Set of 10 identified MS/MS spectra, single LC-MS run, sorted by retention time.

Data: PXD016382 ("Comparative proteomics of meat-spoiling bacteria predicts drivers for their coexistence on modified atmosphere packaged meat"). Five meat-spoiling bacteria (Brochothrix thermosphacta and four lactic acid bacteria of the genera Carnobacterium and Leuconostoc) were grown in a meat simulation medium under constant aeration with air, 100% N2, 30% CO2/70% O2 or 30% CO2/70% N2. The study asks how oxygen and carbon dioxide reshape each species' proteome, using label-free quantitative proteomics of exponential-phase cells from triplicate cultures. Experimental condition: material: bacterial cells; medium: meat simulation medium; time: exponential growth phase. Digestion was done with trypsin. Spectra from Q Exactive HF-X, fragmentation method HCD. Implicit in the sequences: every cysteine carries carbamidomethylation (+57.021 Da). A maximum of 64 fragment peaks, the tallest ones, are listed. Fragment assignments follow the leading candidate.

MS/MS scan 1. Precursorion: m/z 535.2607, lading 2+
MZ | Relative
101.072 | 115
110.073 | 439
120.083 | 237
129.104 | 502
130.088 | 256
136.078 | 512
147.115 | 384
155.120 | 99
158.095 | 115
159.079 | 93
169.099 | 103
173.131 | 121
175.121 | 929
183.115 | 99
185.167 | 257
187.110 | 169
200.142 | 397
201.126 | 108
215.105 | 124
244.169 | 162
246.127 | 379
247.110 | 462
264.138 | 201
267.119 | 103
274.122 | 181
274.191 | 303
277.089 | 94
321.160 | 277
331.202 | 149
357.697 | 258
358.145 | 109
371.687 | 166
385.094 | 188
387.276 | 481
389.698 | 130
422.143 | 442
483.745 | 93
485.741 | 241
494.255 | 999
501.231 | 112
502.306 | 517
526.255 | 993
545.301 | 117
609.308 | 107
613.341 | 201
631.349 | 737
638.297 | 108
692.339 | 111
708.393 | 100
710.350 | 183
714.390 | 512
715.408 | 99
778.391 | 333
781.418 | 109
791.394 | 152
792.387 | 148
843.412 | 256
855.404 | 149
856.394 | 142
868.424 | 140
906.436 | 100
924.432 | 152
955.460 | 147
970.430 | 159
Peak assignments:
  175.12 y1+
  274.19 y2+
  387.28 y3+
  502.31 y4+
  631.35 y5+
  778.39 y6+
  389.70 y6++
  158.10 y1-NH3+
  613.34 y5-H2O+
  714.39 y6-CH4SO+
  357.70 y6-CH4SO++
  924.43 y7-NH3+
  274.12 b2-H2O+
  422.14 b3-NH3+
  101.07 a1+
  264.14 a2+
  526.26 parent-H2O++
  136.08 Imm-Y
Possible identities:
  QYM[Oxidation]EDIVR (99%)
Bond coverage: 6 of 7 | Source protein: DNA polymerase I (polA, A0AAW8R8W9) | Residues: 758-765 | Organism: Carnobacterium divergens

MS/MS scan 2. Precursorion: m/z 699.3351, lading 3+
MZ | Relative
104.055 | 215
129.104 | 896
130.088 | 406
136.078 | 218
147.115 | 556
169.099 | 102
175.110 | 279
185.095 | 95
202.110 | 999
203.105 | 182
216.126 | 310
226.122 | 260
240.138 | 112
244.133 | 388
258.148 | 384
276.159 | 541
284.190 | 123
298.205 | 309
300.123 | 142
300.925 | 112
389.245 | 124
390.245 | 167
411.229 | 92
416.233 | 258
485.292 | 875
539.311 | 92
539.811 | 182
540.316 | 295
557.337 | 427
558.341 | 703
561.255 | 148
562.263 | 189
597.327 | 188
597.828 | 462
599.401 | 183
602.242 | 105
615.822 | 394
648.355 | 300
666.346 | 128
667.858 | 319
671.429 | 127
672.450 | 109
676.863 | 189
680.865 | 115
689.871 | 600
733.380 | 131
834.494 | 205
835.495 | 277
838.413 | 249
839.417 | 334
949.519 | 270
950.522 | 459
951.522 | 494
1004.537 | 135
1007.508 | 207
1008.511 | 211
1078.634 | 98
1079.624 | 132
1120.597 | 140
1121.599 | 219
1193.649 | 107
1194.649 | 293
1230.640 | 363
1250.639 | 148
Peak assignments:
  147.12 y1+
  733.38 y6+
  1004.54 y9+
  1230.64 y11+
  615.82 y11++
  666.35 y12++
  602.24 b6+
  129.10 y1-H2O+
  130.09 y1-NH3+
  244.13 y2-H2O+
  104.06 Imm-M
  136.08 Imm-Y
Possible identities:
  MGGQNNYTPEGTLDIDKDK (90%)
Bond coverage: 6 of 18 | Source protein: Penicillin-binding protein (CKN69_12300, A0A7Z8CXM4) | Residues: 446-464 | Organism: Carnobacterium divergens

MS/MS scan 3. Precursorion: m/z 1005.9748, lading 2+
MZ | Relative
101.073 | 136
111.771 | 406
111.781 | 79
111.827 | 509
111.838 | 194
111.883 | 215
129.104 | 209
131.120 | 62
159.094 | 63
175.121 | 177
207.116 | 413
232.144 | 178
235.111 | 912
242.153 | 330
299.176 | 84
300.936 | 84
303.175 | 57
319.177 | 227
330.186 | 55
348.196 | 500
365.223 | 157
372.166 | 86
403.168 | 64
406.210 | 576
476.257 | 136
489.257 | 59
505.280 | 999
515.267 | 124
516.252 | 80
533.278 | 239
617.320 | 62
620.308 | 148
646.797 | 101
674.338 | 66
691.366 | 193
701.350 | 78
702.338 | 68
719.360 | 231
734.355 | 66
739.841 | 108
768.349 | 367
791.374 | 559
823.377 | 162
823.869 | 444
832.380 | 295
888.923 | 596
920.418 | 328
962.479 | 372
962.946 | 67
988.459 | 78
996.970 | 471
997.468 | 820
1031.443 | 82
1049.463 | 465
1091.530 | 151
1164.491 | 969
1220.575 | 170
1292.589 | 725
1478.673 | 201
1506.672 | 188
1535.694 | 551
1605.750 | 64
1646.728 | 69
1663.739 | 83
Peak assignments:
  175.12 y1+
  232.14 y2+
  319.18 y3+
  406.21 y4+
  505.28 y5+
  620.31 y6+
  734.36 y7+
  791.37 y8+
  920.42 y9+
  1049.46 y10+
  1164.49 y11+
  1292.59 y12+
  646.80 y12++
  1478.67 y13+
  739.84 y13++
  1535.69 y14+
  768.35 y14++
  1663.74 y15+
  832.38 y15++
  888.92 y16++
  235.11 b2+
  348.20 b3+
  476.26 b4+
  533.28 b5+
  719.36 b6+
  962.48 b8+
  1091.53 b9+
  1220.58 b10+
  1506.67 b13+
  1605.75 b14+
  1031.44 y10-H2O+
  1646.73 y15-NH3+
  823.38 y15-H2O++
  823.87 y15-NH3++
  330.19 b3-H2O+
  515.27 b5-H2O+
  516.25 b5-NH3+
  701.35 b6-H2O+
  702.34 b6-NH3+
  207.12 a2+
  691.37 a6+
  996.97 parent-H2O++
  997.47 parent-NH3++
  242.15 int. LQ
  299.18 int. LQG
  101.07 Imm-Q
  159.09 Imm-W
Possible identities:
  SFLQGWKDEEGNDVSSGR (99%)
Bond coverage: 16 of 17

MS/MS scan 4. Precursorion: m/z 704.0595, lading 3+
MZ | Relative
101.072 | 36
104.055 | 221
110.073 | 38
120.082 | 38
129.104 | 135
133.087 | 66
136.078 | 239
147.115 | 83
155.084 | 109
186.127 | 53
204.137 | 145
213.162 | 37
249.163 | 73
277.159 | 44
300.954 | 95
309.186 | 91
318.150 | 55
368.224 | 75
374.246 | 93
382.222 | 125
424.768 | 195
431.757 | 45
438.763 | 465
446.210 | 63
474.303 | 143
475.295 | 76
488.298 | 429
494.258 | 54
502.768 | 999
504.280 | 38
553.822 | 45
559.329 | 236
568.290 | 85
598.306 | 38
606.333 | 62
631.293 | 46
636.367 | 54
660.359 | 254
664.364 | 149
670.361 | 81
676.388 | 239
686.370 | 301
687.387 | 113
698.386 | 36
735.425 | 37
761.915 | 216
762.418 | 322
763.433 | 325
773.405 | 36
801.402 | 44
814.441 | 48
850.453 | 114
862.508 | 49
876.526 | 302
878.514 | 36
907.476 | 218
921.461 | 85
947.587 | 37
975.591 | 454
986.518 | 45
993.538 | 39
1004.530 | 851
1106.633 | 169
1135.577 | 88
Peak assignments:
  147.12 y1+
  204.14 y2+
  374.25 y4+
  559.33 y6+
  687.39 y7+
  850.45 y8+
  907.48 y9+
  1004.53 y10+
  502.77 y10++
  1135.58 y11+
  568.29 y11++
  277.16 b2+
  664.36 b5+
  763.43 b6+
  382.22 b6++
  876.53 b7+
  438.76 b7++
  975.59 b8+
  488.30 b8++
  1106.63 b9+
  553.82 b9++
  129.10 y1-H2O+
  186.13 y2-H2O+
  670.36 y7-NH3+
  494.26 y10-NH3++
  249.16 a2+
  636.37 a5+
  698.39 parent-NH3+++
  155.08 int. PG
  213.16 int. VL
  318.15 int. PGY
  446.21 int. PGYQ
  631.29 int. PGYQGQ
  101.07 Imm-Q
  104.06 Imm-M
  110.07 Imm-H
  136.08 Imm-Y
Possible identities:
  LYLHHVLVMPGYQGQGLGK (99%)
Bond coverage: 13 of 18

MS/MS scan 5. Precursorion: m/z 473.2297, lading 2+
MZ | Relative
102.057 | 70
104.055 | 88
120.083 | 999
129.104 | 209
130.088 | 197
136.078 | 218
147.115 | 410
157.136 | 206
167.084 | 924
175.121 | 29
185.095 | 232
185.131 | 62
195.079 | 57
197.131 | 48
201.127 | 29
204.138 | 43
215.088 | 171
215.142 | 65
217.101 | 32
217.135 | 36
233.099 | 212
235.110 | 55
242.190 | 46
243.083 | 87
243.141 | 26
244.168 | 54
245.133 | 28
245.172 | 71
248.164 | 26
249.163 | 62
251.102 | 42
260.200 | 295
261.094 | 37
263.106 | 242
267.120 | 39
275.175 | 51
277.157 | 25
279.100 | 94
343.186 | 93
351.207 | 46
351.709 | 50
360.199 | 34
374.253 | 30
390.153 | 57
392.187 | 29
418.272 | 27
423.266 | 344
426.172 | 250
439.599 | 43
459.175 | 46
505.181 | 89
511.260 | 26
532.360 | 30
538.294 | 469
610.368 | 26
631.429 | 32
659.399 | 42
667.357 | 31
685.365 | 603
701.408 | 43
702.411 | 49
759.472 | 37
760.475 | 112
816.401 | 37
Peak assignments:
  147.12 y1+
  260.20 y2+
  423.27 y3+
  538.29 y4+
  685.37 y5+
  343.19 y5++
  816.40 y6+
  261.09 b2+
  129.10 y1-H2O+
  130.09 y1-NH3+
  242.19 y2-H2O+
  667.36 y5-H2O+
  243.08 b2-H2O+
  390.15 b3-H2O+
  505.18 b4-H2O+
  102.06 a1+
  233.10 a2+
  235.11 int. FD-CO
  249.16 int. YL-CO
  263.11 int. FD
  277.16 int. YL
  279.10 int. DY
  392.19 int. DYL
  426.17 int. FDY
  104.06 Imm-M
  120.08 Imm-F
  136.08 Imm-Y
Possible identities:
  EMFDYLK (99%)
Bond coverage: 6 of 6

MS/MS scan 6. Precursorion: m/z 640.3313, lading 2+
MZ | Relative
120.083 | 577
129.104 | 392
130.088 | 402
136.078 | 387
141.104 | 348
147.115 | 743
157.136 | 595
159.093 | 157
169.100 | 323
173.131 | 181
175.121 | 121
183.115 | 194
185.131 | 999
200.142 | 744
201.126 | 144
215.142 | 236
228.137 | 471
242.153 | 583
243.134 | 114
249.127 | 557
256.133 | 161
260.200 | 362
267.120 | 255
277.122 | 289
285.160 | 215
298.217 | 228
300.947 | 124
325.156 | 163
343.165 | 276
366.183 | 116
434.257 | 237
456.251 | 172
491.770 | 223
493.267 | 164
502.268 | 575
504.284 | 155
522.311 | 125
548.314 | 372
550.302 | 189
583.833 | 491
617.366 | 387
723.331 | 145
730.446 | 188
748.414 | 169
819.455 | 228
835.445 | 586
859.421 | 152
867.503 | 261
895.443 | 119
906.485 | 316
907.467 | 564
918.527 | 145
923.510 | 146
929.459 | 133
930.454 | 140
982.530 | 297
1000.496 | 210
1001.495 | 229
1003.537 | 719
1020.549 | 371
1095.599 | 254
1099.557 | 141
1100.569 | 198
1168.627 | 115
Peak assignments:
  175.12 y1+
  504.28 y4+
  617.37 y5+
  748.41 y6+
  835.45 y7+
  906.49 y8+
  1003.54 y9+
  502.27 y9++
  277.12 b2+
  493.27 y9-H2O++
  249.13 a2+
  256.13 int. PAS
  120.08 Imm-F
Possible identities:
  FEPASMLEVTR (99%)
Bond coverage: 7 of 10
Probably co-isolated: IALDHIDEIIK, 2+, precursor 640.38. Ions: y1+ 147.12, b2+ 185.13, y2+ 260.20, b3+ 298.22, b5+ 550.30, y6+ 730.45, y7+ 867.50, b8+ 907.47, y8+ 982.53, b9+ 1020.55

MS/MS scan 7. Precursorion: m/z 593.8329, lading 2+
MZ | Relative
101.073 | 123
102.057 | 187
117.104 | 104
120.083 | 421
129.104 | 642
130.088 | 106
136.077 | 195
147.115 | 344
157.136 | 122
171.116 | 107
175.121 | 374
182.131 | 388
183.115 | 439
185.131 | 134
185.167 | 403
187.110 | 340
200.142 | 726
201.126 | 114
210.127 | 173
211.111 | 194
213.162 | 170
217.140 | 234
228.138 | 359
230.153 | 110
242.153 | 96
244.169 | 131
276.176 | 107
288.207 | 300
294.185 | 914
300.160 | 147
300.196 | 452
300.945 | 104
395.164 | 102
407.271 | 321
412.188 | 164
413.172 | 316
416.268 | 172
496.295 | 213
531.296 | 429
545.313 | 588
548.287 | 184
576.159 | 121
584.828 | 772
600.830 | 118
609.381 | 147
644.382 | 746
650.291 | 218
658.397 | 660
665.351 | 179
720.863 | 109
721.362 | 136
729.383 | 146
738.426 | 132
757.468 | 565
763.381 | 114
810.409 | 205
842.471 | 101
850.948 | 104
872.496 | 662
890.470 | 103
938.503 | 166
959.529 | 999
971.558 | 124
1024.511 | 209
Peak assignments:
  175.12 y1+
  288.21 y2+
  531.30 y4+
  644.38 y5+
  757.47 y6+
  872.50 y7+
  959.53 y8+
  228.14 b2+
  210.13 b2-H2O+
  211.11 b2-NH3+
  412.19 b4-H2O+
  413.17 b4-NH3+
  101.07 a1+
  200.14 a2+
  584.83 parent-H2O++
  102.06 Imm-E
Possible identities:
  QVSDILNELR (99%)
Bond coverage: 7 of 9 | Source protein: Helicase SNF2 (CKN69_09400, A0A7Z8CYR9) | Residues: 548-557 | Organism: Carnobacterium divergens

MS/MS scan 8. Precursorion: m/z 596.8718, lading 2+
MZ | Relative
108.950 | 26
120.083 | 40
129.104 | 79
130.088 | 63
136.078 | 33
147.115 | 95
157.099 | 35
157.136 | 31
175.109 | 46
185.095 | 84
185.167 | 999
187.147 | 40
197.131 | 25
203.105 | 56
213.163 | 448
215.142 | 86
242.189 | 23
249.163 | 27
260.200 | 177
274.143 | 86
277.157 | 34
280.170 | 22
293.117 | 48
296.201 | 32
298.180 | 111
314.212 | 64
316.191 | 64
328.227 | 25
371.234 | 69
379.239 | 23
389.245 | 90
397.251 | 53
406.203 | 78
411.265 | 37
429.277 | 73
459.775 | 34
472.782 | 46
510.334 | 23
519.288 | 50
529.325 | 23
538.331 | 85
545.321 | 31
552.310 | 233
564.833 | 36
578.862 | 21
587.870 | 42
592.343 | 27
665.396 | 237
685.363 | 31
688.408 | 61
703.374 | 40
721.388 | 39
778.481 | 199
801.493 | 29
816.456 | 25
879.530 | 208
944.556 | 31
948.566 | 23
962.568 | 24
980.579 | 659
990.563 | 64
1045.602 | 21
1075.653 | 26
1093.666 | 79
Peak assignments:
  147.12 y1+
  260.20 y2+
  389.25 y3+
  552.31 y4+
  665.40 y5+
  778.48 y6+
  879.53 y7+
  980.58 y8+
  1093.67 y9+
  213.16 b2+
  314.21 b3+
  129.10 y1-H2O+
  130.09 y1-NH3+
  242.19 y2-H2O+
  371.23 y3-H2O+
  962.57 y8-H2O+
  1075.65 y9-H2O+
  538.33 y9-H2O++
  296.20 b3-H2O+
  397.25 b4-H2O+
  510.33 b5-H2O+
  185.17 a2+
  587.87 parent-H2O++
  175.11 int. TT-CO
  185.10 int. TT-H2O
  187.15 int. LT-CO
  197.13 int. LT-H2O
  203.11 int. TT
  215.14 int. LT
  249.16 int. LY-CO
  277.16 int. LY
  293.12 int. YE
  298.18 int. LTT-H2O
  316.19 int. LTT
  328.23 int. TLL
  406.20 int. LYE
  429.28 int. LTTL
  519.29 int. LLYE
  136.08 Imm-Y
Possible identities:
  VLTTLLYELK (99%)
Bond coverage: 9 of 9

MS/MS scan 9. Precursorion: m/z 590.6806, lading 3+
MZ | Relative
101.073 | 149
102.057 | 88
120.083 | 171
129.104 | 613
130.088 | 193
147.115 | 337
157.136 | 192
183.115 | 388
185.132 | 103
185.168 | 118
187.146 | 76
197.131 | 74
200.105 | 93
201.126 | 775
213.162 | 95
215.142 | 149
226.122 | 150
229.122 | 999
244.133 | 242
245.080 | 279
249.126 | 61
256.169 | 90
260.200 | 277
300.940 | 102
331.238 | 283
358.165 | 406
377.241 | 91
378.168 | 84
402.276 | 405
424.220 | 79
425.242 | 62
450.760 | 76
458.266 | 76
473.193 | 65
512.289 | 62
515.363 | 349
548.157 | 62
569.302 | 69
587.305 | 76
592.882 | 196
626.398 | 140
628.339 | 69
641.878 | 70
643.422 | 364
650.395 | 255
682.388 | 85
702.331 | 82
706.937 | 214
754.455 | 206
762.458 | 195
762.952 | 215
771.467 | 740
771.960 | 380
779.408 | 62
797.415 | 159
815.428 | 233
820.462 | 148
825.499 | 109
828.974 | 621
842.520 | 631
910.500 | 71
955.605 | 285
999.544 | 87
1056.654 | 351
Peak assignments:
  147.12 y1+
  260.20 y2+
  331.24 y3+
  402.28 y4+
  515.36 y5+
  643.42 y6+
  842.52 y8+
  955.61 y9+
  1056.65 y10+
  592.88 y11++
  650.40 y12++
  706.94 y13++
  828.97 y15++
  229.12 b2+
  358.17 b3+
  815.43 b7+
  999.54 b9+
  628.34 b11++
  129.10 y1-H2O+
  130.09 y1-NH3+
  626.40 y6-NH3+
  754.46 y7-NH3+
  825.50 y8-NH3+
  641.88 y12-NH3++
  762.46 y14-H2O++
  762.95 y14-NH3++
  820.46 y15-NH3++
  797.42 b7-H2O+
  910.50 b8-H2O+
  201.13 a2+
  157.14 int. IA-CO
  185.13 int. IA
  187.15 int. TI-CO
  197.13 int. TI-H2O
  200.11 int. AQ
  215.14 int. TI
  244.13 int. DK
  245.08 int. DE
  256.17 int. LAA
  458.27 int. LDKT
  473.19 int. DELD
  101.07 Imm-Q
  102.06 Imm-E
Possible identities:
  LDELDKTIAQQLAALK (99%)
Bond coverage: 15 of 15

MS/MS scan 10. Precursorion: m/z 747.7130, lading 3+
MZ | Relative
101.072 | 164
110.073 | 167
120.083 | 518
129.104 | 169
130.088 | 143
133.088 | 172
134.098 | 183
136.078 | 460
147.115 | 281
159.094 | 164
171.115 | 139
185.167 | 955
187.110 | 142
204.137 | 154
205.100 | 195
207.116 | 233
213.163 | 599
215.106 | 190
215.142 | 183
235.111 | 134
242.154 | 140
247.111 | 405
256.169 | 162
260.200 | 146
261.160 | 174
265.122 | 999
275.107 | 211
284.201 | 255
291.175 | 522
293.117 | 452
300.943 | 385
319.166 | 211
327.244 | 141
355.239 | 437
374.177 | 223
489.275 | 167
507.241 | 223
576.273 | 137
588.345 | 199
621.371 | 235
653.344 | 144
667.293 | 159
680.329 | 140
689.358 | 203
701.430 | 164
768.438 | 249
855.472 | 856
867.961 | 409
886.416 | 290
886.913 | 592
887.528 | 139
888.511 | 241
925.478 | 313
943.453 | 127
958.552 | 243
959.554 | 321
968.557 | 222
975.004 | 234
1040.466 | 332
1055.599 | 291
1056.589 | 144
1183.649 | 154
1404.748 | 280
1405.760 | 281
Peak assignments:
  147.12 y1+
  260.20 y2+
  621.37 y5+
  768.44 y6+
  855.47 y7+
  968.56 y8+
  1055.60 y9+
  1183.65 y10+
  867.96 y15++
  925.48 y16++
  975.00 y17++
  293.12 b2+
  129.10 y1-H2O+
  130.09 y1-NH3+
  275.11 b2-H2O+
  374.18 b3-H2O+
  1040.47 b9-H2O+
  265.12 a2+
  680.33 int. PSHMVQ
  101.07 Imm-Q
  110.07 Imm-H
  120.08 Imm-F
  136.08 Imm-Y
Possible identities:
  EYVDPSHMVQSLSFFDVIK (99%)
Bond coverage: 11 of 18
Probably co-isolated: FGSGWAWLVLDGGK, 2+, precursor 746.89. Ions: y2+ 204.14, b2+ 205.10, y3+ 261.16, y5+ 489.28, y6+ 588.35, y7+ 701.43, y9+ 958.55